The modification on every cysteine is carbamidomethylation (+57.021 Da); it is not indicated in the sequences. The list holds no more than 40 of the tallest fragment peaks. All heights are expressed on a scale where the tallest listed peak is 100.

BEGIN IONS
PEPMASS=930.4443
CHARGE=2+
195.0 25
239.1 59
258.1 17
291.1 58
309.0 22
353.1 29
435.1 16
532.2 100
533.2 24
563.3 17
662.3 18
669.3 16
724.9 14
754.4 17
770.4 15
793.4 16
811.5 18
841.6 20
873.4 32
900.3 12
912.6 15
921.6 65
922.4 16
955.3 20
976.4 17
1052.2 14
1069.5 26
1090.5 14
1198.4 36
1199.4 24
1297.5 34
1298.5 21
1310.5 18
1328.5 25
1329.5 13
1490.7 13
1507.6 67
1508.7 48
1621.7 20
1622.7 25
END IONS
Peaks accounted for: 532.2 is y4; 1507.6 is y13; 921.6 is prec-H2O^2+; 239.1 is b2; 1508.7 is y13 isotope; 1198.4 is y10; 1297.5 is y11; 353.1 is b3; 1069.5 is y9; 1328.5 is b12; 1622.7 is y14 isotope; 533.2 is y4 isotope; 1199.4 is y10 isotope; 1298.5 is y11 isotope; 1621.7 is y14; 955.3 is y8; 811.5 is y14^2+; 1310.5 is b12-H2O; 662.3 is b6; 258.1 is y2-NH3; 563.3 is b5; 754.4 is y13^2+; 669.3 is y5; 793.4 is b14^2+; 435.1 is y3; 770.4 is y6; 1090.5 is b10; 1329.5 is b12 isotope; 1490.7 is y13-NH3
Matches:
1. HTNPIVENGQTHPCQK (99%)
Mods: only the fixed ones
Molecular formula: C77H122N26O26S
Calculated mass: 1858.8744 Da
Precursor error: -0.2 ppm
Share of listed intensity explained: 77%
Bond coverage: 11 of 15
Organism: Homo sapiens
Neutral mass: 1858.874 Da

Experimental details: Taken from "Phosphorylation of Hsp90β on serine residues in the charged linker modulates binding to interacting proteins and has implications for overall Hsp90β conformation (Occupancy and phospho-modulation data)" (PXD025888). Derived from Homo sapiens. MS instrument: Orbitrap Fusion. Fragment masses are of low resolution, good to about 0.5 m/z.